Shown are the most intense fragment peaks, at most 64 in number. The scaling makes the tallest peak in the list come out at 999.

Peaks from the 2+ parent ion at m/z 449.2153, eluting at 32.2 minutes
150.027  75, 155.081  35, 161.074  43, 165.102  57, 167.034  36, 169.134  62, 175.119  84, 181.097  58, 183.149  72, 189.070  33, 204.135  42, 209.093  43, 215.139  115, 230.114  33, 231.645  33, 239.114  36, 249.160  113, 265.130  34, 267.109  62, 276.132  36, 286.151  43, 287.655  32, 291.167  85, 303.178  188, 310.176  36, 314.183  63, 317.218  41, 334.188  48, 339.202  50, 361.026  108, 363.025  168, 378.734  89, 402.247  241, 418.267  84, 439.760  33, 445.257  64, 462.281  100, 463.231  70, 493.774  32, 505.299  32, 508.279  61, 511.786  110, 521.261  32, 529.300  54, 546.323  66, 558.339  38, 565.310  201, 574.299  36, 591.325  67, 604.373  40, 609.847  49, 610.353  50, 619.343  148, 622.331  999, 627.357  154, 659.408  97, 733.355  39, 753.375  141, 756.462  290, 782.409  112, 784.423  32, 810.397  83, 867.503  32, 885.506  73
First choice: SGMGYVGAR
Assignment confidence: very high, 99%
Modified residues: none
Formula: C37H60N12O12S
Matched intensity: 35%
Backbone bonds with an ion: 7 of 8
Protein match: Inosine-5'-monophosphate dehydrogenase (guaB, O67820)
Location: 443-451
Protein's organism: Aquifex aeolicus
Fragment annotation:
150.027  75 <?>, 155.081  35 <?>, 161.074  43 <?>, 165.102  57 <?>, 167.034  36 <?>, 169.134  62 <?>, 175.119  84 <y1>, 181.097  58 <?>, 183.149  72 <?>, 189.070  33 <?>, 204.135  42 <?>, 209.093  43 <?>, 215.139  115 <?>, 230.114  33 <?>, 231.645  33 <?>, 239.114  36 <?>, 249.160  113 <?>, 265.130  34 <?>, 267.109  62 <?>, 276.132  36 <?>, 286.151  43 <y3-NH3>, 287.655  32 <?>, 291.167  85 <?>, 303.178  188 <y3>, 310.176  36 <?>, 314.183  63 <?>, 317.218  41 <?>, 334.188  48 <?>, 339.202  50 <?>, 361.026  108 <?>, 363.025  168 <?>, 378.734  89 <?>, 402.247  241 <y4>, 418.267  84 <?>, 439.760  33 <?>, 445.257  64 <?>, 462.281  100 <?>, 463.231  70 <?>, 493.774  32 <?>, 505.299  32 <?>, 508.279  61 <?>, 511.786  110 <?>, 521.261  32 <?>, 529.300  54 <?>, 546.323  66 <?>, 558.339  38 <?>, 565.310  201 <y5>, 574.299  36 <?>, 591.325  67 <?>, 604.373  40 <?>, 609.847  49 <?>, 610.353  50 <?>, 619.343  148 <?>, 622.331  999 <y6>, 627.357  154 <?>, 659.408  97 <?>, 733.355  39 <?>, 753.375  141 <y7>, 756.462  290 <?>, 782.409  112 <?>, 784.423  32 <?>, 810.397  83 <y8>, 867.503  32 <?>, 885.506  73 <?>
Looks chimeric with: KPVHEPLQTGIK (3+), giving y3 (317.218); y4 (418.267); b4 (462.281); y5 (546.323); b5 (591.325); y6 (659.408); y7 (756.462); y8 (885.506)

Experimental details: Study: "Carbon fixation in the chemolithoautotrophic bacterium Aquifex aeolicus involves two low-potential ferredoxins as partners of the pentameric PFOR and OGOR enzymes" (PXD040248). organism=Aquifex aeolicus. Digestion of the proteins employed trypsin. Mass spectrometer Q Exactive, fragmentation HCD.